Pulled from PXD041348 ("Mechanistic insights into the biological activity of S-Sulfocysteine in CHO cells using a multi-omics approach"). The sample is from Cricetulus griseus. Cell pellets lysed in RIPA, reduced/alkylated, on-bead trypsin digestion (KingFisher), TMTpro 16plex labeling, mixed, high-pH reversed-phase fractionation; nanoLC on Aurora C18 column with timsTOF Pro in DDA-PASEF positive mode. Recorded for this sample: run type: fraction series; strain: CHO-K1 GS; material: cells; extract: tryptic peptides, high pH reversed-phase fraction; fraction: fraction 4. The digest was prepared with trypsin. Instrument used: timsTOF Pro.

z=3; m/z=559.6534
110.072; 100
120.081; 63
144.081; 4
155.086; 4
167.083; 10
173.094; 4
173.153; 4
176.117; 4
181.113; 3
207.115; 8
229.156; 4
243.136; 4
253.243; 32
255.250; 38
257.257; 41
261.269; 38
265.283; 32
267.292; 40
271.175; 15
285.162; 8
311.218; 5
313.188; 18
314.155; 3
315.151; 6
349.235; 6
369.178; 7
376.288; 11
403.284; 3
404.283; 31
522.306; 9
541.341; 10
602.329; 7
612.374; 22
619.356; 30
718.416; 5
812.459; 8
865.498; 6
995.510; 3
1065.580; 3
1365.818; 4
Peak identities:
522.306: y4
619.356: y5
718.416: y6
865.498: y7
1065.580: y9
404.283: b1
541.341: b2
271.175: b2++
612.374: b3
812.459: b5
602.329: y5-NH3
376.288: a1
110.072: imm. H
120.081: imm. F
Rank 1: (+304.21)-VHAAEFVPSFLR
Match probability: 99%
Also possible: -
Calculated mass: 1675.9371 Da
Matched intensity: 49%
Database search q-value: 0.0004